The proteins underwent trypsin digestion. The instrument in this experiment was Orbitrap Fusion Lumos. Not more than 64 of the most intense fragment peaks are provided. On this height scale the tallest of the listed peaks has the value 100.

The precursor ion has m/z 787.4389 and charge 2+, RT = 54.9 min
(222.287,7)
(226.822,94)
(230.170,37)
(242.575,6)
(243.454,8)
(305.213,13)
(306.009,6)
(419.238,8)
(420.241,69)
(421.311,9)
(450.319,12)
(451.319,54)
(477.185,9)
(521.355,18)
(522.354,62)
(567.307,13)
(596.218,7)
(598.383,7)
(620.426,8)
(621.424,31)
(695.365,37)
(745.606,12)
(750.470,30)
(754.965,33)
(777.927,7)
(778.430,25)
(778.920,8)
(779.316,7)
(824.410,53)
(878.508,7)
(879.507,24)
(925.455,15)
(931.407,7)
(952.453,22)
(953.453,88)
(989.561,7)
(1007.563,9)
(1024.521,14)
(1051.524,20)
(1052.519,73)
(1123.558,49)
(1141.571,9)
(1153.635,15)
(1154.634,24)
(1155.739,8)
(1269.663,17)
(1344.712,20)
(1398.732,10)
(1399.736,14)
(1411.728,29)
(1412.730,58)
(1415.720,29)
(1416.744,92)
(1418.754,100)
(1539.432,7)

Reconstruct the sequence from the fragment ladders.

Precursor at m/z 787.4389 and 2+, hence neutral mass 1572.863 Da.

Starting from water plus a proton (19.018), the y series reads from the C-terminus:
y1 451.319: +432.301 = K(+304.21)
y2 522.354: +71.035 = A
y3 621.424: +99.070 = V
y4 750.470: +129.046 = E
y5 879.507: +129.037 = E
y6 1007.563: +128.056 = Q
y7 1154.634: +147.071 = F
Taking the last y ion from MH+ leaves 419.24 = D with the terminal +304.21

Take a proton (1.007) as the start and read the b series from the N-terminus:
b1 420.241: +419.234 = D with the terminal +304.21
b2 567.307: +147.066 = F
b3 695.365: +128.058 = Q
b4 824.410: +129.045 = E
b5 953.453: +129.043 = E
b6 1052.519: +99.066 = V
b7 1123.558: +71.039 = A
Last b -> MH+ - H2O (whole peptide): 432.30 = K(+304.21)

The matched peptide reads (tmtpro)-DFQEEVAK(tmtpro) and has a calculated mass of 1572.864 Da.

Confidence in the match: very high, 99%
Peak labels: [(305.213, "intact tag"), (420.241, "b_1"), (451.319, "y_1"), (522.354, "y_2"), (567.307, "b_2"), (621.424, "y_3"), (695.365, "b_3"), (750.470, "y_4"), (778.430, "precursor-H2O++"), (778.920, "precursor-NH3++"), (824.410, "b_4"), (879.507, "y_5"), (925.455, "a_5"), (953.453, "b_5"), (989.561, "y_6-H2O"), (1007.563, "y_6"), (1024.521, "a_6"), (1052.519, "b_6"), (1123.558, "b_7"), (1154.634, "y_7")]